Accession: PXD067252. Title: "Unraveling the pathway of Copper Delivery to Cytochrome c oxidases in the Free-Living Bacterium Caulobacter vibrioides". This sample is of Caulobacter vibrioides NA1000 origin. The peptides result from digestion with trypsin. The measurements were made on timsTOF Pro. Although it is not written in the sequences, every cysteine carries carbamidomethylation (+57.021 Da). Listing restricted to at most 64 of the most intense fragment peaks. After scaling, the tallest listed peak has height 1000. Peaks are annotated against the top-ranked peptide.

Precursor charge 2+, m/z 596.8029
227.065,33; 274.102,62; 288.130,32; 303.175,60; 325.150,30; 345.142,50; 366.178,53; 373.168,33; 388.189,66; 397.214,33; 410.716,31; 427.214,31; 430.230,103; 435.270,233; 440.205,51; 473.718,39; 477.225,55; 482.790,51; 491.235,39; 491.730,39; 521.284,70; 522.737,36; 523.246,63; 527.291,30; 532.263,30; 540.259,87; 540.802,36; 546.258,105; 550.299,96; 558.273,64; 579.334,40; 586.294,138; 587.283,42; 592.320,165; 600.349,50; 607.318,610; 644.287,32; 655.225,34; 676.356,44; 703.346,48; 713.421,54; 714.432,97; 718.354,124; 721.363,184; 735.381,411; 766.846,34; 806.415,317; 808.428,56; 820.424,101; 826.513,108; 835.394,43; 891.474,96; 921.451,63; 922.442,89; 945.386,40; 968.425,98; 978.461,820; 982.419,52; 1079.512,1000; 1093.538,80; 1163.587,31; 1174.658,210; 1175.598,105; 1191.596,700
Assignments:
435.270 y3+ +LFR
550.299 y4+ +D
607.318 y5+ +G
735.381 y6+ +Q
806.415 y7+ +A
921.451 y8+ +D
978.461 y9+ +G
1079.512 y10+ +T
540.259 y10++
586.294 b6+
718.354 y6-NH3+
274.102 int TGD
345.142 int TGDA
Best hit: ITGDAQGDLFR
How sure: 99%
PTMs: none
Chemical formula: C51H81N15O18
Calculated monoisotopic mass: 1191.5884 Da
Error: +2.4 ppm
Explained intensity: 51%
Backbone bonds with an ion: 8 of 10
Taxon: Caulobacter vibrioides
Measured neutral mass: 1191.591 Da
Looks chimeric with: VSDAVEAAFQR, 2+, precursor 596.80. Ions: y2+ 303.175, y4+ 521.284, y5+ 592.320, y6+ 721.363, y8+ 891.474